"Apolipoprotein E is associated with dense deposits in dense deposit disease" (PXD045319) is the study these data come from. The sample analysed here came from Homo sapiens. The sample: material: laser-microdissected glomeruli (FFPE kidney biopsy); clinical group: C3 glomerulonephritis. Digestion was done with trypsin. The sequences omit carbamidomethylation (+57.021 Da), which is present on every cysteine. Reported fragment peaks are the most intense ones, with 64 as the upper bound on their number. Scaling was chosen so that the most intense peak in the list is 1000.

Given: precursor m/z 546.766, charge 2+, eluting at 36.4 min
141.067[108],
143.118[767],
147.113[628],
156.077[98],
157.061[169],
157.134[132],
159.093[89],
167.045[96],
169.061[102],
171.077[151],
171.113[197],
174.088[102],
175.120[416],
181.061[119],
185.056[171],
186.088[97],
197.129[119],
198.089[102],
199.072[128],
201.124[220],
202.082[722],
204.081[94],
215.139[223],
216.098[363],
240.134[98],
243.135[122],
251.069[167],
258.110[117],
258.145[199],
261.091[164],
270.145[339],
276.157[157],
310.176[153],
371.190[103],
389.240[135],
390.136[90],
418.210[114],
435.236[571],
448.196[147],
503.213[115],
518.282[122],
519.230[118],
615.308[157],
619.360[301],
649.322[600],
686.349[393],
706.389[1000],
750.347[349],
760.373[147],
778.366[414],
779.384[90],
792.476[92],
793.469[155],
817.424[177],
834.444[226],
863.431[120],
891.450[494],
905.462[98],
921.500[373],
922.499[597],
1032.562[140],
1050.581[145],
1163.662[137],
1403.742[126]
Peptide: SNLEMEIEK
Probability correct: 99%
Molecular formula: C45H77N11O18S
Theoretical neutral mass: 1091.5169 Da
Explained intensity: 26%
Backbone bonds with an ion: 7 of 8
Organism: Homo sapiens
Neutral mass: 1091.517 Da
Stretches of unproven order: S1-N2
Peak labels: 147.113 [y1] | 174.088 [a2] | 185.056 [b2-NH3] | 202.082 [b2] | 258.145 [y2-H2O] | 276.157 [y2] | 389.240 [y3] | 390.136 [int(EME)] | 518.282 [y4] | 649.322 [y5] | 778.366 [y6] | 891.450 [y7]